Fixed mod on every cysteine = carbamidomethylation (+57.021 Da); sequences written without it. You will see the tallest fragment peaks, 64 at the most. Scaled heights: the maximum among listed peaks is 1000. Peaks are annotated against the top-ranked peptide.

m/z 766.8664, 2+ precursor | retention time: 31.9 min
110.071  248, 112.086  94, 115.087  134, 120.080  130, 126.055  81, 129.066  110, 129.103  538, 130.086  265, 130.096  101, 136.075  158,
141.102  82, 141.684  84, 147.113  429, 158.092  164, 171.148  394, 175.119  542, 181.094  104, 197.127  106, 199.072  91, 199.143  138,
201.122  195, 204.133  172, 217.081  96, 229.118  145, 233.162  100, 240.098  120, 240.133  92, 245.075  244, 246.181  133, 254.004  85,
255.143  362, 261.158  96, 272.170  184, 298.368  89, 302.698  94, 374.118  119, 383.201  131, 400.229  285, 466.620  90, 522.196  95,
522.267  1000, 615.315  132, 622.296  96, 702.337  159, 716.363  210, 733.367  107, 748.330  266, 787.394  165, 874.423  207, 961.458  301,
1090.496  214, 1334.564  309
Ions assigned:
y(1): 175.12
y(3): 400.23
y(6): 615.32
y(7): 716.36
y(8): 787.39
y(9): 874.42
y(10): 961.46
y(11): 1090.50
y(13): 1334.56
b(2): 199.14
y(1)-NH3: 158.09
y(3)-NH3: 383.20
a(2): 171.15
DEE internal: 374.12
imm. R-NH3: 112.09
Proposed sequence: VVDEESSATSGAPQR, probability 99%
Formula: C61H101N19O27 | Calculated mass: 1531.7114 Da | Mass error: +4.4 ppm | Intensity explained: 34% | Cleavages seen: 9 of 14 | Specificity: one end was not made by the enzyme | Order not shown by the fragments: D3-E4, S10-A12, P13-Q14

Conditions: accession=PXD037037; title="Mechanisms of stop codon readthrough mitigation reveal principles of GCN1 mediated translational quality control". The study's record names Caenorhabditis elegans and Homo sapiens. Protein cleavage by trypsin. Fragmentation was carried out by HCD, with Q Exactive HF as the instrument.